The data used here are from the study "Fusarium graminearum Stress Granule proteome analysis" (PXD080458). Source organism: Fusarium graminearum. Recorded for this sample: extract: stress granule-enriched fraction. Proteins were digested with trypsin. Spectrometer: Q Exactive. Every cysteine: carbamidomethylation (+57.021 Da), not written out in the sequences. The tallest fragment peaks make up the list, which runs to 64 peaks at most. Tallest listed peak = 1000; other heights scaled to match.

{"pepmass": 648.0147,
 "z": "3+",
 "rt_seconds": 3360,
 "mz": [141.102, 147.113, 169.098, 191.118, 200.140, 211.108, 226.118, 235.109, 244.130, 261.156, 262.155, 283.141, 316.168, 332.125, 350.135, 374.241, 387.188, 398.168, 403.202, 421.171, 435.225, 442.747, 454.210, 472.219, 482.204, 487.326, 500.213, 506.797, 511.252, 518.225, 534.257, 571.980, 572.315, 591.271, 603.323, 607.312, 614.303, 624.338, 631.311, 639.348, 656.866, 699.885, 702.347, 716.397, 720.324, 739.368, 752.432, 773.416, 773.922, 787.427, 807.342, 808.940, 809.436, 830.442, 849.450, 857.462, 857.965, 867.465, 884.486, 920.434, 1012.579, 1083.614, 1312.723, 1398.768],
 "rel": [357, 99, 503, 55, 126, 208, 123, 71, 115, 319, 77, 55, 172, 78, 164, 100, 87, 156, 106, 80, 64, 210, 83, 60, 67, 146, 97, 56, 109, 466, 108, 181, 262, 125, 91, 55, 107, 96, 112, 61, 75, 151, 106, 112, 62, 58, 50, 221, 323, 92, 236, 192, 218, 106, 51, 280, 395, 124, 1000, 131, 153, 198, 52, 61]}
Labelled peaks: y1 +K at 147.113, y2 +N at 261.156, y3 +L at 374.241, y4 +L at 487.326, y6 +ND at 716.397, y7 +A at 787.427, y8 +P at 884.486, y8^2 at 442.747, y9 +K at 1012.579, y9^2 at 506.797, y10 +A at 1083.614, y13 +SDI at 1398.768, y13^2 at 699.885, y14^2 +F at 773.416, y15^2 +A at 808.940, y16^2 +P at 857.462, y16^3 at 571.980, b6 at 631.311, y2-17 at 244.130, y8-17 at 867.465, b2-18 at 211.108, PAN internal at 283.141, PAF internal at 316.168, FSD-18 internal at 332.125, FSD internal at 350.135, SDIA internal at 387.188, PAND internal at 398.168, PAFS internal at 403.202, AFSD internal at 421.171, PANDL internal at 511.252, PAFSD internal at 518.225, PANDLL internal at 624.338, y16^3 13C at 572.315, y14^2 13C at 773.922, y15^2 13C at 809.436, y16^2 13C at 857.965
Top hit: [Acetyl]-SVPAFSDIAKPANDLLNK
Posterior probability: 0.99
Mods: acetylation on the N-terminus | Mass error: +0.8 ppm | Matched intensity: 69% | Bond coverage: 14 of 17